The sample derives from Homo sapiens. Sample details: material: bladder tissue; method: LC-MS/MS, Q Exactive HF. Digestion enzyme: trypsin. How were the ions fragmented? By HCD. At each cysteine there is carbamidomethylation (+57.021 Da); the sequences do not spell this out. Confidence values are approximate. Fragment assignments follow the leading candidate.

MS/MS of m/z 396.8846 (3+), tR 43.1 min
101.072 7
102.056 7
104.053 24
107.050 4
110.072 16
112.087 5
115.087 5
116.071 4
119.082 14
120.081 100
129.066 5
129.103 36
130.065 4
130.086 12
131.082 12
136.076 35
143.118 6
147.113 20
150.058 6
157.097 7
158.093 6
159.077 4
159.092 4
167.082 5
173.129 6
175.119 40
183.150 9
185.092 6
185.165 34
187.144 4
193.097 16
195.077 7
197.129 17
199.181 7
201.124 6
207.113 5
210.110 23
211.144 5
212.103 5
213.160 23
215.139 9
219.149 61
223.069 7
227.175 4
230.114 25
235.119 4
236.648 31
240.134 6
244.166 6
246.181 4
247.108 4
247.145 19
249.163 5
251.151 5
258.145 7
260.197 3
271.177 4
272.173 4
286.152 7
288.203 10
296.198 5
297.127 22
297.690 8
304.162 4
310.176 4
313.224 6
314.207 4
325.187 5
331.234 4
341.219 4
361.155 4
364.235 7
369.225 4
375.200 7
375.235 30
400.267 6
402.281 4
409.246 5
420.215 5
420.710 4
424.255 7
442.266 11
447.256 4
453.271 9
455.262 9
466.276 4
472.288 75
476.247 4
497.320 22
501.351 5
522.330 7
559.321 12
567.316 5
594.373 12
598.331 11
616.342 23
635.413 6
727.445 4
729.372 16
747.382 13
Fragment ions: y1 = 175.119; y2 = 288.203; y3 = 375.235; y4 = 472.288; y4^2 = 236.648; y5 = 559.321; y6 = 616.342; y7 = 747.382; b2 = 213.160; b3 = 314.207; b4 = 442.266; y1-17 = 158.093; y2-17 = 271.177; y4-17 = 455.262; y6-18 = 598.331; y7-18 = 729.372; b3-18 = 296.198; b4-18 = 424.255; a2 = 185.165; internal-TQM = 361.155; Imm-Q = 101.072; Imm-M = 104.053; Imm-R-17 = 112.087
Likeliest peptide: VLTQMGSPSIR
Confidence: confident, 99%
Elemental formula: C50H89N15O16S; Calculated monoisotopic mass: 1187.6332 Da; Error: -1.1 ppm; Share of listed intensity explained: 34%; Backbone bonds with an ion: 9 of 10; Source protein: Mothers against decapentaplegic homolog 3 (SMAD3, P84022); Protein's organism: Homo sapiens; Precursor neutral mass: 1187.632 Da